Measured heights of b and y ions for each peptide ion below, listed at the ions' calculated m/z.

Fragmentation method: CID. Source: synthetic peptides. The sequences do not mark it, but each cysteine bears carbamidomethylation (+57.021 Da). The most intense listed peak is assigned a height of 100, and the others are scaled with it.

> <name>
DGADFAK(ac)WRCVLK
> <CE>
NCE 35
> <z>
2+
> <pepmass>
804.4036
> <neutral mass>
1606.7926
│ Mass │ Abund │ label │
│ 244.093 │ 1 │ b3 │
│ 260.197 │ 3 │ y2 │
│ 359.265 │ 3 │ y3 │
│ 374.169 │ 12 │ b7^2 │
│ 431.242 │ 7 │ y6^2 │
│ 506.188 │ 3 │ b5 │
│ 516.295 │ 2 │ y7^2 │
│ 519.296 │ 3 │ y4 │
│ 545.259 │ 3 │ b9^2 │
│ 551.813 │ 8 │ y8^2 │
│ 577.225 │ 3 │ b6 │
│ 625.347 │ 60 │ y9^2 │
│ 674.809 │ 4 │ b11^2 │
│ 675.397 │ 12 │ y5 │
│ 682.861 │ 6 │ y10^2 │
│ 718.379 │ 4 │ y11^2 │
│ 731.351 │ 3 │ b12^2 │
│ 747.331 │ 100 │ b7 │
│ 861.476 │ 20 │ y6 │
│ 933.410 │ 3 │ b8 │
│ 1031.582 │ 14 │ y7 │
│ 1089.511 │ 7 │ b9 │
│ 1102.619 │ 11 │ y8 │
│ 1249.687 │ 5 │ y9 │
│ 1348.610 │ 14 │ b11 │
│ 1364.714 │ 2 │ y10 │
│ 1461.694 │ 17 │ b12 │

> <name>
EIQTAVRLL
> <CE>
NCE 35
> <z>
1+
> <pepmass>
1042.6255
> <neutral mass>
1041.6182
│ Mass │ Abund │ label │
│ 371.193 │ 2 │ b3 │
│ 401.287 │ 5 │ y3 │
│ 500.355 │ 5 │ y4 │
│ 543.277 │ 6 │ b5 │
│ 571.393 │ 6 │ y5 │
│ 642.346 │ 7 │ b6 │
│ 672.440 │ 8 │ y6 │
│ 798.447 │ 68 │ b7 │
│ 800.499 │ 9 │ y7 │
│ 911.531 │ 54 │ b8 │
│ 913.583 │ 100 │ y8 │

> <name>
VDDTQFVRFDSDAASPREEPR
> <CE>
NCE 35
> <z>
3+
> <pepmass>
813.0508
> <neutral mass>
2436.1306
│ Mass │ Abund │ label │
│ 272.172 │ 17 │ y2 │
│ 506.762 │ 18 │ y9^2 │
│ 607.792 │ 10 │ y11^2 │
│ 713.318 │ 3 │ b12^2 │
│ 1018.969 │ 7 │ b18^2 │
│ 1083.490 │ 100 │ b19^2 │
│ 1132.017 │ 1 │ b20^2 │
│ 1223.569 │ 7 │ b10 │
│ 1425.628 │ 12 │ b12 │

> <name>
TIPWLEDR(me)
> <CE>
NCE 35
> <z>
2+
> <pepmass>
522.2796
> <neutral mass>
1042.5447
│ Mass │ Abund │ label │
│ 189.135 │ 1 │ y1 │
│ 215.139 │ 6 │ b2 │
│ 415.214 │ 100 │ y6^2 │
│ 433.204 │ 4 │ y3 │
│ 498.271 │ 1 │ b4 │
│ 829.420 │ 26 │ y6 │

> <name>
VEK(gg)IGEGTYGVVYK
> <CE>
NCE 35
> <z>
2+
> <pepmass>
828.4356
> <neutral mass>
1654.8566
│ Mass │ Abund │ label │
│ 310.176 │ 9 │ y2 │
│ 409.245 │ 14 │ y3 │
│ 414.217 │ 2 │ b7^2 │
│ 471.256 │ 33 │ b3 │
│ 508.313 │ 4 │ y4 │
│ 565.334 │ 11 │ y5 │
│ 584.340 │ 36 │ b4 │
│ 641.362 │ 6 │ b5 │
│ 673.851 │ 1 │ b12^2 │
│ 714.380 │ 43 │ y12^2 │
│ 728.398 │ 10 │ y6 │
│ 755.383 │ 3 │ b13^2 │
│ 770.404 │ 18 │ b6 │
│ 778.901 │ 8 │ y13^2 │
│ 886.467 │ 33 │ y8 │
│ 928.473 │ 4 │ b8 │
│ 1015.509 │ 10 │ y9 │
│ 1072.531 │ 100 │ y10 │
│ 1091.537 │ 5 │ b9 │
│ 1148.558 │ 2 │ b10 │
│ 1185.615 │ 42 │ y11 │
│ 1247.627 │ 14 │ b11 │
│ 1346.695 │ 12 │ b12 │
│ 1427.753 │ 2 │ y12 │
│ 1509.758 │ 5 │ b13 │

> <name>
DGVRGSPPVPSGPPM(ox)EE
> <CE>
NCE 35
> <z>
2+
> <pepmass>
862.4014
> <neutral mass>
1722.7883
│ Mass │ Abund │ label │
│ 428.225 │ 9 │ b4 │
│ 485.247 │ 3 │ b5 │
│ 521.191 │ 10 │ y4 │
│ 572.279 │ 88 │ b6 │
│ 618.244 │ 56 │ y5 │
│ 669.331 │ 4 │ b7 │
│ 675.265 │ 61 │ y6 │
│ 724.354 │ 7 │ b15^2 │
│ 726.843 │ 10 │ y14^2 │
│ 762.297 │ 7 │ y7 │
│ 766.384 │ 7 │ b8 │
│ 776.377 │ 2 │ y15^2 │
│ 788.875 │ 17 │ b16^2 │
│ 804.888 │ 17 │ y16^2 │
│ 865.453 │ 4 │ b9 │
│ 958.419 │ 1 │ y9 │
│ 962.505 │ 4 │ b10 │
│ 1049.537 │ 16 │ b11 │
│ 1055.471 │ 6 │ y10 │
│ 1106.559 │ 27 │ b12 │
│ 1152.524 │ 100 │ y11 │
│ 1203.612 │ 3 │ b13 │
│ 1239.556 │ 3 │ y12 │
│ 1296.578 │ 10 │ y13 │

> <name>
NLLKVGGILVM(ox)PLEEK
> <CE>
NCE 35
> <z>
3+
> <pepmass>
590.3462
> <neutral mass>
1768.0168
│ Mass │ Abund │ label │
│ 228.134 │ 3 │ b2 │
│ 276.155 │ 8 │ y2 │
│ 308.171 │ 7 │ y5^2 │
│ 313.205 │ 1 │ b6^2 │
│ 341.218 │ 3 │ b3 │
│ 381.689 │ 19 │ y6^2 │
│ 398.258 │ 10 │ b8^2 │
│ 405.198 │ 13 │ y3 │
│ 431.223 │ 42 │ y7^2 │
│ 454.800 │ 35 │ b9^2 │
│ 469.313 │ 18 │ b4 │
│ 487.765 │ 49 │ y8^2 │
│ 504.334 │ 47 │ b10^2 │
│ 518.282 │ 2 │ y4 │
│ 544.307 │ 4 │ y9^2 │
│ 568.382 │ 12 │ b5 │
│ 572.818 │ 6 │ y10^2 │
│ 577.852 │ 41 │ b11^2 │
│ 601.328 │ 4 │ y11^2 │
│ 615.335 │ 100 │ y5 │
│ 625.403 │ 4 │ b6 │
│ 626.378 │ 3 │ b12^2 │
│ 650.863 │ 26 │ y12^2 │
│ 682.425 │ 17 │ b7 │
│ 714.910 │ 8 │ y13^2 │
│ 747.442 │ 20 │ b14^2 │
│ 762.370 │ 92 │ y6 │
│ 771.452 │ 3 │ y14^2 │
│ 795.509 │ 43 │ b8 │
│ 811.963 │ 4 │ b15^2 │
│ 827.994 │ 2 │ y15^2 │
│ 861.439 │ 60 │ y7 │
│ 908.593 │ 37 │ b9 │
│ 974.523 │ 10 │ y8 │
│ 1007.661 │ 5 │ b10 │
│ 1154.697 │ 3 │ b11 │

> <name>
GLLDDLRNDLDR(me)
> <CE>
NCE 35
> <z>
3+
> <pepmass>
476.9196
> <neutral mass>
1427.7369
│ Mass │ Abund │ label │
│ 171.113 │ 6 │ b2 │
│ 189.135 │ 2 │ y1 │
│ 284.197 │ 3 │ b3 │
│ 392.222 │ 2 │ b7^2 │
│ 399.224 │ 3 │ b4 │
│ 401.712 │ 3 │ y6^2 │
│ 417.246 │ 1 │ y3 │
│ 449.243 │ 2 │ b8^2 │
│ 458.254 │ 9 │ y7^2 │
│ 506.757 │ 2 │ b9^2 │
│ 514.251 │ 2 │ b5 │
│ 515.767 │ 4 │ y8^2 │
│ 563.299 │ 2 │ b10^2 │
│ 573.281 │ 31 │ y9^2 │
│ 620.812 │ 3 │ b11^2 │
│ 629.823 │ 100 │ y10^2 │
│ 646.315 │ 1 │ y5 │

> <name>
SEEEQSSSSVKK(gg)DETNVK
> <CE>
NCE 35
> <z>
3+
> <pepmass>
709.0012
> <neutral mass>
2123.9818
│ Mass │ Abund │ label │
│ 217.082 │ 8 │ b2 │
│ 346.124 │ 7 │ b3 │
│ 360.224 │ 2 │ y3 │
│ 461.272 │ 5 │ y4 │
│ 474.243 │ 5 │ y7^2 │
│ 475.167 │ 5 │ b4 │
│ 538.291 │ 14 │ y8^2 │
│ 587.825 │ 7 │ y9^2 │
│ 590.314 │ 7 │ y5 │
│ 603.226 │ 8 │ b5 │
│ 631.341 │ 42 │ y10^2 │
│ 674.857 │ 19 │ y11^2 │
│ 690.258 │ 8 │ b6 │
│ 718.373 │ 14 │ y12^2 │
│ 761.889 │ 64 │ y13^2 │
│ 768.345 │ 4 │ b13^2 │
│ 777.290 │ 3 │ b7 │
│ 825.918 │ 48 │ y14^2 │
│ 832.866 │ 2 │ b14^2 │
│ 864.322 │ 1 │ b8 │
│ 883.390 │ 2 │ b15^2 │
│ 890.440 │ 58 │ y15^2 │
│ 940.411 │ 2 │ b16^2 │
│ 947.479 │ 5 │ y7 │
│ 954.961 │ 100 │ y16^2 │
│ 989.945 │ 8 │ b17^2 │
│ 1075.574 │ 1 │ y8 │
│ 1174.643 │ 1 │ y9 │

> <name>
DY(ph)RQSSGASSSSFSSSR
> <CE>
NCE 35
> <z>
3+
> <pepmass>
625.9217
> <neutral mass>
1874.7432
│ Mass │ Abund │ label │
│ 258.086 │ 3 │ b3^2 │
│ 262.151 │ 7 │ y2 │
│ 335.661 │ 1 │ y6^2 │
│ 349.183 │ 26 │ y3 │
│ 379.177 │ 3 │ y7^2 │
│ 409.147 │ 4 │ b6^2 │
│ 422.693 │ 5 │ y8^2 │
│ 436.215 │ 69 │ y4 │
│ 437.658 │ 12 │ b7^2 │
│ 466.209 │ 11 │ y9^2 │
│ 473.177 │ 55 │ b8^2 │
│ 501.728 │ 8 │ y10^2 │
│ 515.165 │ 6 │ b3 │
│ 516.693 │ 62 │ b9^2 │
│ 530.239 │ 19 │ y11^2 │
│ 560.209 │ 28 │ b10^2 │
│ 573.755 │ 10 │ y12^2 │
│ 583.283 │ 100 │ y5 │
│ 603.725 │ 61 │ b11^2 │
│ 617.271 │ 50 │ y13^2 │
│ 643.224 │ 4 │ b4 │
│ 647.241 │ 30 │ b12^2 │
│ 670.315 │ 90 │ y6 │
│ 681.300 │ 2 │ y14^2 │
│ 720.775 │ 32 │ b13^2 │
│ 730.256 │ 14 │ b5 │
│ 757.348 │ 66 │ y7 │
│ 759.351 │ 9 │ y15^2 │
│ 764.291 │ 22 │ b14^2 │
│ 807.807 │ 8 │ b15^2 │
│ 817.288 │ 14 │ b6 │
│ 844.380 │ 48 │ y8 │
│ 851.323 │ 7 │ b16^2 │
│ 874.309 │ 22 │ b7 │
│ 880.865 │ 21 │ y16^2 │
│ 931.412 │ 38 │ y9 │
│ 945.346 │ 25 │ b8 │
│ 1002.449 │ 4 │ y10 │
│ 1032.378 │ 5 │ b9 │
│ 1059.470 │ 5 │ y11 │
│ 1119.410 │ 1 │ b10 │
│ 1206.442 │ 1 │ b11 │

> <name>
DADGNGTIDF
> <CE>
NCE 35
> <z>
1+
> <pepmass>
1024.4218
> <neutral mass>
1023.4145
│ Mass │ Abund │ label │
│ 473.163 │ 6 │ b5 │
│ 495.245 │ 1 │ y4 │
│ 530.184 │ 6 │ b6 │
│ 552.266 │ 4 │ y5 │
│ 631.232 │ 21 │ b7 │
│ 666.309 │ 5 │ y6 │
│ 723.331 │ 14 │ y7 │
│ 744.316 │ 82 │ b8 │
│ 838.358 │ 22 │ y8 │
│ 859.343 │ 100 │ b9 │
│ 909.395 │ 6 │ y9 │

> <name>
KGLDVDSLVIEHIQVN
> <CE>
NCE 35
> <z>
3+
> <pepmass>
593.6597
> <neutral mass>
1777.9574
│ Mass │ Abund │ label │
│ 232.129 │ 11 │ y2 │
│ 360.188 │ 2 │ y3 │
│ 426.732 │ 2 │ y7^2 │
│ 464.261 │ 6 │ b9^2 │
│ 476.267 │ 1 │ y8^2 │
│ 520.803 │ 3 │ b10^2 │
│ 576.325 │ 5 │ y10^2 │
│ 653.854 │ 2 │ b12^2 │
│ 710.396 │ 11 │ b13^2 │
│ 715.362 │ 1 │ b7 │
│ 739.373 │ 2 │ y6 │
│ 740.886 │ 5 │ y13^2 │
│ 774.425 │ 89 │ b14^2 │
│ 823.959 │ 100 │ b15^2 │
│ 828.446 │ 6 │ b8 │
│ 852.457 │ 3 │ y7 │
│ 927.515 │ 5 │ b9 │

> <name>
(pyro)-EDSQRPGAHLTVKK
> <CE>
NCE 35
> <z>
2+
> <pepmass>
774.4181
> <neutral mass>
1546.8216
│ Mass │ Abund │ label │
│ 275.208 │ 7 │ y2 │
│ 374.276 │ 4 │ y3 │
│ 442.157 │ 2 │ b4 │
│ 475.324 │ 9 │ y4 │
│ 480.718 │ 28 │ b9^2 │
│ 537.260 │ 19 │ b10^2 │
│ 553.843 │ 2 │ y10^2 │
│ 588.408 │ 49 │ y5 │
│ 598.258 │ 27 │ b5 │
│ 637.318 │ 38 │ b12^2 │
│ 661.389 │ 69 │ y12^2 │
│ 695.311 │ 1 │ b6 │
│ 701.365 │ 100 │ b13^2 │
│ 725.467 │ 7 │ y6 │
│ 752.332 │ 11 │ b7 │
│ 796.504 │ 2 │ y7 │
│ 823.369 │ 16 │ b8 │
│ 950.578 │ 20 │ y9 │
│ 960.428 │ 21 │ b9 │
│ 1073.512 │ 27 │ b10 │
│ 1174.560 │ 15 │ b11 │
│ 1273.628 │ 36 │ b12 │
│ 1401.723 │ 6 │ b13 │

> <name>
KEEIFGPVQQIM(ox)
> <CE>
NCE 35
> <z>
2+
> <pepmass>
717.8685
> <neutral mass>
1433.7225
│ Mass │ Abund │ label │
│ 258.145 │ 5 │ b2 │
│ 279.137 │ 15 │ y2 │
│ 352.684 │ 2 │ b6^2 │
│ 387.187 │ 6 │ b3 │
│ 401.211 │ 1 │ b7^2 │
│ 407.196 │ 10 │ y3 │
│ 500.271 │ 39 │ b4 │
│ 514.774 │ 1 │ b9^2 │
│ 535.254 │ 25 │ y4 │
│ 578.803 │ 19 │ b10^2 │
│ 634.323 │ 5 │ y5 │
│ 635.346 │ 36 │ b11^2 │
│ 647.340 │ 96 │ b5 │
│ 704.361 │ 32 │ b6 │
│ 731.376 │ 21 │ y6 │
│ 788.397 │ 100 │ y7 │
│ 801.414 │ 2 │ b7 │
│ 900.483 │ 53 │ b8 │
│ 935.466 │ 75 │ y8 │
│ 1028.541 │ 33 │ b9 │
│ 1048.550 │ 13 │ y9 │
│ 1156.600 │ 34 │ b10 │
│ 1177.592 │ 3 │ y10 │
│ 1269.684 │ 41 │ b11 │
│ 1306.635 │ 2 │ y11 │